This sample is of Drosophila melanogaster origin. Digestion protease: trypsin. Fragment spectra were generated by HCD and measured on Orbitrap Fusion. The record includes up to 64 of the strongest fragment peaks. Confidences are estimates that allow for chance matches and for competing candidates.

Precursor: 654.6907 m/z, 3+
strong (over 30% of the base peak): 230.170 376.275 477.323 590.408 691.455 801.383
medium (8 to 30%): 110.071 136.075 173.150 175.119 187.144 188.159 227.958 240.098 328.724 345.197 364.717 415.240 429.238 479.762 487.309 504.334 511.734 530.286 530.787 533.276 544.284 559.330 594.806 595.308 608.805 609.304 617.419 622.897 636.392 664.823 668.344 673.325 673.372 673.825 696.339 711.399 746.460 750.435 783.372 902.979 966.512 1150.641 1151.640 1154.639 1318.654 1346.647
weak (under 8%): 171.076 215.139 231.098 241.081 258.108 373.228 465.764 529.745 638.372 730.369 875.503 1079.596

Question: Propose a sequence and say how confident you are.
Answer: [+229.1629]-RNLDETEEELQK[+229.1629] 0.99

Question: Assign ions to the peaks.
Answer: y1 at 376.275, y2 at 504.334, y3 at 617.419, y4 at 746.460, y5 at 875.503, b4^2 at 364.717, b5^2 at 429.238, b6^2 at 479.762, b7^2 at 544.284, b8^2 at 608.805, b9^2 at 673.325, y2-NH3 at 487.309, y8-NH3^2 at 609.304, b4-NH3 at 711.399, tag ion at 230.170

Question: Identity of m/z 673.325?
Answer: Assignment for m/z 673.325: b9^2, i.e. the first 9 residues (RNLDETEEE), charge 2+.